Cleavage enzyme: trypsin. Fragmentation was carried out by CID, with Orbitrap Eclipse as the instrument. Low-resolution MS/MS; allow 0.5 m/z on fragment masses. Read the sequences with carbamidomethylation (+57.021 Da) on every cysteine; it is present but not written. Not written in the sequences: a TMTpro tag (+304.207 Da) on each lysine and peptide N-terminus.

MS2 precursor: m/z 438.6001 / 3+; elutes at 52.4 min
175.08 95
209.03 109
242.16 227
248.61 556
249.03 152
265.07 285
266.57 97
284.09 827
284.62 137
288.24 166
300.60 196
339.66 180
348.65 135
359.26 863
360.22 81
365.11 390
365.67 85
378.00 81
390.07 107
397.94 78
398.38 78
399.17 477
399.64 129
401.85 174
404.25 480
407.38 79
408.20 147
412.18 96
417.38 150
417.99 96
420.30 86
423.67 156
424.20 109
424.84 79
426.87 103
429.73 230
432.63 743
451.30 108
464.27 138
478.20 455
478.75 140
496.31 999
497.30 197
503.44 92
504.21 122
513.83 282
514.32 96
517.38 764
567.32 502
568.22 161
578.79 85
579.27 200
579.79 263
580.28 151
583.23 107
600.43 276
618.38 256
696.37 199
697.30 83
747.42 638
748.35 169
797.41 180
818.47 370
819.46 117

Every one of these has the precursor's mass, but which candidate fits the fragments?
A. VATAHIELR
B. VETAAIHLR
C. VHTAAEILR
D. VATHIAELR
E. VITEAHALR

Best fit: E
b and y ions matched to peaks: 7 for A, 5 for B, 4 for C, 7 for D and 18 for E.

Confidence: 0.99
Peak labels: y1 175.08; y2 288.24; y3 359.26; y4 496.31; y4²⁺ 248.61; y5 567.32; y5²⁺ 284.09; y6 696.37; y6²⁺ 348.65; y7 797.41; y7²⁺ 399.17; b1 404.25; b2 517.38; b3 618.38; b4 747.42; b5 818.47; b6²⁺ 478.20; b7²⁺ 513.83; b3-H2O 600.43; precursor-H2O³⁺ 432.63; y3+i 360.22; y4+i 497.30; y5+i 568.22; y6+i 697.30; b4+i 748.35; b5+i 819.46